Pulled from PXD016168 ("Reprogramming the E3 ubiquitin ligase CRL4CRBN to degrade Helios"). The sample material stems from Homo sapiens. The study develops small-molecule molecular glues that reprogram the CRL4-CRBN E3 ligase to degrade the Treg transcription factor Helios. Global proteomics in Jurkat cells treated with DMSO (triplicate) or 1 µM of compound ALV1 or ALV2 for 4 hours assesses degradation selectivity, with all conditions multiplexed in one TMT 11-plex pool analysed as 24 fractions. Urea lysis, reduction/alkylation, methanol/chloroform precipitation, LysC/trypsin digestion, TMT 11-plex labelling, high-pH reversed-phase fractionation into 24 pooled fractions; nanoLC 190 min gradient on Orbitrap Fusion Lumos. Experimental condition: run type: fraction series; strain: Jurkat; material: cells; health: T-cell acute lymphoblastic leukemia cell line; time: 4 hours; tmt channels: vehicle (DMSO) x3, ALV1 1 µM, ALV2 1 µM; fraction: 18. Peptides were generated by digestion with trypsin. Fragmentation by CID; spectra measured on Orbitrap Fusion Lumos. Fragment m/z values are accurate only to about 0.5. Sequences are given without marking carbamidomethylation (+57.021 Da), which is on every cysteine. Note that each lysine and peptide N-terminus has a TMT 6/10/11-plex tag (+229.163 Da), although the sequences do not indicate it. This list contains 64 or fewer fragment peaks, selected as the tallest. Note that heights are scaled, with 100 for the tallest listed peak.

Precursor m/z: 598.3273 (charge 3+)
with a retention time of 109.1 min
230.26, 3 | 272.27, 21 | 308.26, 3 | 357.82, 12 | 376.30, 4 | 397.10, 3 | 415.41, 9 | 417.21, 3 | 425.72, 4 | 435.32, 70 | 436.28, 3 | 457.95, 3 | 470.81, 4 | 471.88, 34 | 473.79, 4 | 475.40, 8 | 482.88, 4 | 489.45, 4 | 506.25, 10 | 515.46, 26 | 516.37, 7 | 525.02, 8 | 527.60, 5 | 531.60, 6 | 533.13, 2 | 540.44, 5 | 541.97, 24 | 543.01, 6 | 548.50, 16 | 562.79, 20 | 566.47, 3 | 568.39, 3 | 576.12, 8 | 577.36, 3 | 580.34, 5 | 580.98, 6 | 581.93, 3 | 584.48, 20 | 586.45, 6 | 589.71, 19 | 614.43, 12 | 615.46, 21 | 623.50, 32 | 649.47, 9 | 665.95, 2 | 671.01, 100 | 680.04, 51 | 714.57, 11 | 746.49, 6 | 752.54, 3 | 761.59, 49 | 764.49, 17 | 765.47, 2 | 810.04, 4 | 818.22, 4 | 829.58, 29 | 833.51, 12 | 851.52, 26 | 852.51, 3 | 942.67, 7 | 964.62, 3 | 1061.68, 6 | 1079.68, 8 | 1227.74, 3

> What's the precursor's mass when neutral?
(m/z − 1.00728) × 3 = 1791.960 Da.

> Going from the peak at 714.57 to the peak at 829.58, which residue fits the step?
gap=115.01; residue=aspartate (D); residue mass=115.03

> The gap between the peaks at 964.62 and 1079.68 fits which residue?
Delta = 115.06; match: aspartate (D) (residue mass 115.03).

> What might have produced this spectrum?
TGQVVDISDTIYPR, 99%

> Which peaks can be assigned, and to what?
* 671.01 = b11-H2O(2+)
* 435.32 = y3
* 680.04 = b11(2+)
* 761.59 = b12(2+)
* 471.88 = b7(2+)
* 623.50 = b10(2+)
* 829.58 = b6
* 851.52 = y7
* 515.46 = b8(2+)
* 272.27 = y2
* 615.46 = b4
* 589.71 = y10(2+)
* 764.49 = y6
* 548.50 = y4
* 357.82 = b5(2+)
* 614.43 = b10-H2O(2+)
* 833.51 = y7-H2O
* 714.57 = b5
* 415.41 = b6(2+)
* 649.47 = y5
* 1079.68 = y9
* 942.67 = b7
* 746.49 = y6-H2O
* 540.44 = y9(2+)
* 482.88 = y8(2+)
* 810.04 = b13(2+)
* 436.28 = y3 iso1
* 752.54 = b12-H2O(2+)
* 1227.74 = b10-H2O
* 964.62 = y8
* 852.51 = y7 iso1
* 765.47 = y6 iso1

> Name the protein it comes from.
E3 ubiquitin-protein ligase XIAP (XIAP, P98170), residues 143 to 156.

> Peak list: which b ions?
b4, b5, b6, b7, b8, b10, b11, b12 and b13.

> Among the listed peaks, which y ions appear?
y2, y3, y4, y5, y6, y7, y8, y9 and y10.

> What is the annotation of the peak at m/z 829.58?
The identity of the m/z 829.58 peak is b6: the first 6 residues (TGQVVD), charge 1+.